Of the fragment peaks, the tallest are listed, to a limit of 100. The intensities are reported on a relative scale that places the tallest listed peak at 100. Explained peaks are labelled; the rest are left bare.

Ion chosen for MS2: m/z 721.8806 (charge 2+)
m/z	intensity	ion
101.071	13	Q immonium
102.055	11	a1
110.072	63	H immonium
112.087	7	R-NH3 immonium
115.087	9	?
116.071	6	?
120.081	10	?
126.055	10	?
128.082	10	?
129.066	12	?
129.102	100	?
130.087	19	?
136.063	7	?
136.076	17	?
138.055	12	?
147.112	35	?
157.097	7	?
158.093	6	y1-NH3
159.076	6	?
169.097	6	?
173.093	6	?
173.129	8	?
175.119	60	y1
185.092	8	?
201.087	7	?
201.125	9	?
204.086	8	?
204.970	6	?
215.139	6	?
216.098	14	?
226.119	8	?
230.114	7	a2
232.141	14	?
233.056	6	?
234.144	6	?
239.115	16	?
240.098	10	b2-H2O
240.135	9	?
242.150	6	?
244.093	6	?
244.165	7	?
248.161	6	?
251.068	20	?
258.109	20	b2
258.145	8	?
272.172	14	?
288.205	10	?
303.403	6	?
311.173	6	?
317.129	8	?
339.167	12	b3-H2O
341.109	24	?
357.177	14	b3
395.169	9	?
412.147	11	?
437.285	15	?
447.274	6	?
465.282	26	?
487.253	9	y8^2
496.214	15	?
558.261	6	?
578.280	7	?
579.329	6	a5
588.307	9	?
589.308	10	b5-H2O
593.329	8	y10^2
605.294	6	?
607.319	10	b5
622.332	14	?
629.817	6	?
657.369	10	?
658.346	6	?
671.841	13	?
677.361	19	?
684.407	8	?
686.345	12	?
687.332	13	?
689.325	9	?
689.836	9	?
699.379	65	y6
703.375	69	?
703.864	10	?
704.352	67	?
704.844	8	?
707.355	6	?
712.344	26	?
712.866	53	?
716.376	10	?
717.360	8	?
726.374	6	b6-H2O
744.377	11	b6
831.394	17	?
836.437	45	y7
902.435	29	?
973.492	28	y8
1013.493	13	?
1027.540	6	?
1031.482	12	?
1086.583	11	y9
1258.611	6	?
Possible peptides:
* EQVLHHPQLGER | 0.99
Modifications: none; Elemental formula: C62H99N21O19; Error: +2.8 ppm; Matched intensity: 28%; Cleavages seen: 6 of 11; Source protein: Chromodomain-helicase-DNA-binding protein 7 (CHD7, Q9P2D1); Location: 2066-2077; Organism: Homo sapiens; Residues the ladder does not order: E1-Q2, P7-E11

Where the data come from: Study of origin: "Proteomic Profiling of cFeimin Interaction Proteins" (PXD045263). In terms of species, the sample is from Homo sapiens. Sample details: strain: HSkMC; material: skeletal muscle cells; genotype: overexpression of Flag-tagged cFeimin; treatment: adenoviral infection; bait Flag-cFeimin; time: 48 h differentiation; extract: anti-Flag (DYKDDDK) agarose pull-down; fraction: gel region 75-150 kDa. The digestion used trypsin. Measured on Orbitrap Fusion (HCD).